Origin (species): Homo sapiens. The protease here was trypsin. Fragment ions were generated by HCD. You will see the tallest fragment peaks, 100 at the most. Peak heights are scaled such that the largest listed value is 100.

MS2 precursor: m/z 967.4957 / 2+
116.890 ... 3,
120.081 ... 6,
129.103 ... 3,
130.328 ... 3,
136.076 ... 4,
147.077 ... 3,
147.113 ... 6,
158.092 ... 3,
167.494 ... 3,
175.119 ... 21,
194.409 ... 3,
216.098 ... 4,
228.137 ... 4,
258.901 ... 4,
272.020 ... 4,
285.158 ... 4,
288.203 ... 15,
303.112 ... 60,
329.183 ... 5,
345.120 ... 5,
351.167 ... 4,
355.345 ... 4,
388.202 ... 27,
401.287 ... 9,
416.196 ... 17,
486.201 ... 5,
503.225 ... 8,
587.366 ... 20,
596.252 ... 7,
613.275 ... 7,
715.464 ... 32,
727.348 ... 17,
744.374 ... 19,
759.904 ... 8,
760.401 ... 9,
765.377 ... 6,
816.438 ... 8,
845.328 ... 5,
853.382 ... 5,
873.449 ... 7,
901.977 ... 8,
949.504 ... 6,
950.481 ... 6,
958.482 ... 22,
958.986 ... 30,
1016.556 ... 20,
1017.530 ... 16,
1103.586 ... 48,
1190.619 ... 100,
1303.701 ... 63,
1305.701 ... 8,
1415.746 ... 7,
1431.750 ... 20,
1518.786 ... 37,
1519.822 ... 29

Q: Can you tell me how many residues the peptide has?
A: 17 residues long.

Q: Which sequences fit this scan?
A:
* MGNLSQLSSGEDKWLLR (near certain)

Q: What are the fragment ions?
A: 158.092: y1-NH3+; 175.119: y1+; 216.098: int(SQ); 285.158: int(GNL); 288.203: y2+; 303.112: b3+; 329.183: int(LSQ); 388.202: a4+; 401.287: y3+; 416.196: b4+; 486.201: b5-NH3+; 503.225: b5+; 587.366: y4+; 613.275: b6-H2O+; 715.464: y5+; 727.348: b7-NH3+; 744.374: b7+; 759.904: y13++; 760.401: y13++ 13C; 816.438: y14++; 873.449: y15++; 901.977: y16++; 958.482: p-H2O++; 958.986: p-NH3++; 1016.556: y8+; 1103.586: y9+; 1190.619: y10+; 1303.701: y11+; 1431.750: y12+; 1518.786: y13+